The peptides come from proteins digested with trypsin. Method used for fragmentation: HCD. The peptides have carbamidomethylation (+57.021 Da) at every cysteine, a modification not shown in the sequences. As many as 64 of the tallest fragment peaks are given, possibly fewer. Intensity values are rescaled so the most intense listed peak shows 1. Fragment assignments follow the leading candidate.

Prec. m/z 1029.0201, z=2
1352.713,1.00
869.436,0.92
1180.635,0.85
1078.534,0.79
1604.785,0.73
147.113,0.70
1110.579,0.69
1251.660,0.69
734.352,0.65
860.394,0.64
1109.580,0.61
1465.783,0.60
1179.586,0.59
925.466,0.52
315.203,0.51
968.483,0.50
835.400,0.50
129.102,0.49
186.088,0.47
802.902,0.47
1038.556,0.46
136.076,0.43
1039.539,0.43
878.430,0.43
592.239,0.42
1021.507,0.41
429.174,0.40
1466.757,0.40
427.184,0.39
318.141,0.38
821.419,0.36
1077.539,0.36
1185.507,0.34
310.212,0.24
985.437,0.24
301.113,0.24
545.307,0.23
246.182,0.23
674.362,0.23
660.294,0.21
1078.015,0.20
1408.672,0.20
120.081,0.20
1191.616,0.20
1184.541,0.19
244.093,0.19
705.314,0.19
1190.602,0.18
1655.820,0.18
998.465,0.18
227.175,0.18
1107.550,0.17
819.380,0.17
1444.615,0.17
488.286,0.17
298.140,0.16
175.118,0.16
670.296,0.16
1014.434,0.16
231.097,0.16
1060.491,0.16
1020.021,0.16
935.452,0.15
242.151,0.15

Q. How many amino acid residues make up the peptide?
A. Number of residues: 19.

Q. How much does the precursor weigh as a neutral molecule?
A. The value is 2056.026 Da, the product of (m/z − 1.00728) and 2.

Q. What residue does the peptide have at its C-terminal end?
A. Residue: lysine (K).

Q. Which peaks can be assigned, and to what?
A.
y1+ +K: 147.113
y2+ +V: 246.182
y6+: 674.362
y8+ +HN: 925.466
y9+ +L: 1038.556
y10+ +A: 1109.580
y11+ +A: 1180.635
y12+ +A: 1251.660
y13+ +T: 1352.713
y14+ +L: 1465.783
b2+ +AN: 186.088
b3+ +D: 301.113
b4+ +Q: 429.174
b5+ +Y: 592.239
b6+ +L: 705.314
y1-H2O+: 129.102
b8-NH3+: 860.394
p-H2O++: 1020.021
imm Y: 136.076
y10+ iso1: 1110.579

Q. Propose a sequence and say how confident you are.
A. ANDQYLTAAALHNLDEAVK, secure